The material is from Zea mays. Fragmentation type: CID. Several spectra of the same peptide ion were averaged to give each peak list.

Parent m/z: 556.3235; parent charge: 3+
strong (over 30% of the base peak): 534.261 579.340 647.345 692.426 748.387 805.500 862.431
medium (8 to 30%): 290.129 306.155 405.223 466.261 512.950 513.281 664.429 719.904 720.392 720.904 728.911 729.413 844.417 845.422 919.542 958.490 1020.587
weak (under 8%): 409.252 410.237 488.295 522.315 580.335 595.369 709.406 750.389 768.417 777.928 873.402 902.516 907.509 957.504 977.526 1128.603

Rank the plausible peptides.
IPPTLGLLNTLEVMR [firm, 99%]

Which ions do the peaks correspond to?
306.155: y2 +MR | 405.223: y3 +V | 534.261: y4 +E | 647.345: y5 +L | 748.387: y6 +T | 862.431: y7 +N | 728.911: y13++ | 522.315: b5 | 579.340: b6 +G | 692.426: b7 +L | 805.500: b8 +L | 919.542: b9 +N | 1020.587: b10 +T | 844.417: y7-H2O | 845.422: y7-NH3 | 957.504: y8-H2O | 958.490: y8-NH3 | 1128.603: y10-NH3 | 719.904: y13-H2O++ | 720.392: y13-NH3++ | 768.417: y14-H2O++ | 902.516: b9-NH3 | 664.429: a7 | 466.261: int(PPTLG) | 595.369: int(PTLGLL) | 580.335: b6 M+1 | 720.904: y13-NH3++ M+1 | 729.413: y13++ M+1